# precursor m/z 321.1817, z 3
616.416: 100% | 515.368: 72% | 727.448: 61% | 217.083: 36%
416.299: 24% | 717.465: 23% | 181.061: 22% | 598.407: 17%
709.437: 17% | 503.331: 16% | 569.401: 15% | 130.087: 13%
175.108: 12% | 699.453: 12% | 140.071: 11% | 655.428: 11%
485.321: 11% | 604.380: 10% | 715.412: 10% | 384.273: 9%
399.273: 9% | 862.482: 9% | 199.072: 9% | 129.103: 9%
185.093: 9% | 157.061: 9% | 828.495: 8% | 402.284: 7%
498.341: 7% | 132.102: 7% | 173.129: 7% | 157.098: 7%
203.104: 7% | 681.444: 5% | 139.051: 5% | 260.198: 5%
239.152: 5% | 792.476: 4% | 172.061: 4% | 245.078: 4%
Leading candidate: DETTVRKL (0.95)
Chemical formula: C40H72N12O15; Precursor mass error: -0.8 ppm; Share of listed intensity explained: 58%; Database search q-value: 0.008; From protein: Protein ENL (MLLT1, Q03111); Position in protein: 543-550; Organism: Homo sapiens; Measured neutral mass: 960.523 Da; Order taken from the database: D1-E2
Assigned peaks:
m/z 616.416: y5
m/z 515.368: y4
m/z 217.083: a2
m/z 416.299: y3
m/z 717.465: y6
m/z 598.407: y5-18
m/z 175.108: int. TT-28
m/z 699.453: y6-18
m/z 485.321: int. TVRK
m/z 384.273: int. VRK
m/z 399.273: y3-17
m/z 185.093: int. TT-18
m/z 828.495: y7-18
m/z 498.341: y4-17
m/z 132.102: y1
m/z 203.104: int. TT
m/z 260.198: y2
m/z 245.078: b2

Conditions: This sample is of Homo sapiens origin. Recorded for this sample: material: lung tumor tissue; clinical group: non-small cell lung carcinoma; extract: MHC class I immunoprecipitation (W6/32), eluted peptides. The peptides under study were measured in the absence of a protease digestion step. Instrument for these spectra: orbitrap.